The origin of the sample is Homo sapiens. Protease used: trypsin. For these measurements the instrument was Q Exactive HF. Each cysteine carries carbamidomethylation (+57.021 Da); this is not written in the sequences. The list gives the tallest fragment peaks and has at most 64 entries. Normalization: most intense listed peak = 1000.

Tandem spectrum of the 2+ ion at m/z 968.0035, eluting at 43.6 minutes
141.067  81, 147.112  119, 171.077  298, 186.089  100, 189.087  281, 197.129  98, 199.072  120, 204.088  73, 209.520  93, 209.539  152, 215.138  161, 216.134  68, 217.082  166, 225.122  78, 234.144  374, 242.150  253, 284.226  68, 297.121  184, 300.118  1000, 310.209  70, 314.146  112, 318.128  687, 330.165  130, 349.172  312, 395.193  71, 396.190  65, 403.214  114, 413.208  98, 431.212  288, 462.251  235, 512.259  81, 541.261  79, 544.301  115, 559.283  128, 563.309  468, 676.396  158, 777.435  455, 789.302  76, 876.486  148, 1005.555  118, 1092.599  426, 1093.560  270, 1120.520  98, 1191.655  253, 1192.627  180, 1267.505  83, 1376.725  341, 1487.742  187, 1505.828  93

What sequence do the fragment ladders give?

Taking the precursor at m/z 968.0035 with its charge of 2+, we get a neutral mass of 1933.992 Da.

From the C-terminus, the y series, with water plus one proton (19.018) as its origin:
y1 147.112: +128.094 = K
y2 234.144: +87.032 = S
y3 349.172: +115.028 = D
y4 462.251: +113.079 = L/I
y5 563.309: +101.058 = T
y6 676.396: +113.087 = L/I
y7 777.435: +101.039 = T
y9 1005.555: +228.120 = tentatively D + L/I, or E + V, order unknown
y10 1092.599: +87.044 = S
y11 1191.655: +99.056 = V
y13 1376.725: +185.070 = tentatively A + N, or G + Q, order unknown
Remainder from the last y ion to MH+: 558.27 = residues left unassigned

b series read N-terminus first; origin at a proton (1.007):
b2 189.087: +188.080 = tentatively G + M, or S + T, order unknown
b3 318.128: +129.041 = tentatively E
b4 431.212: +113.084 = L/I
b5 559.283: +128.071 = Q

So far the sequence reads [gap 188.080][gap 129.041]LQ[gap 185.070]VS[gap 228.120]TLTLDSK, with masses in place of the unread parts. Mass does not tell L from I, so L stands for either.

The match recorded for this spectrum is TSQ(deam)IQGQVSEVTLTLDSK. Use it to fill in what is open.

188.080 = TS (calculated 188.080)
129.041 = Q(deam) (calculated 129.043)
185.070 = GQ (calculated 185.080)
228.120 = EV (calculated 228.111)
The whole peptide comes to 1933.984 Da, against 1933.992 measured.

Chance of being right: 0.99
What each peak is: 147.11 -> y1, 171.08 -> b2-18, 186.09 -> int(QG), 189.09 -> b2, 197.13 -> int(TL-18), 199.07 -> int(SQ(deam)-18), 215.14 -> int(TL), 216.13 -> y2-18, 217.08 -> int(SQ(deam)), 234.14 -> y2, 242.15 -> int(IQ), 300.12 -> b3-18, 314.15 -> int(QGQ), 318.13 -> b3, 330.17 -> int(SQ(deam)I), 349.17 -> y3, 413.21 -> b4-18, 431.21 -> b4, 462.25 -> y4, 541.26 -> b5-18, 559.28 -> b5, 563.31 -> y5, 676.40 -> y6, 777.44 -> y7, 1005.56 -> y9, 1092.60 -> y10, 1191.66 -> y11, 1376.73 -> y13, 1487.74 -> y14-17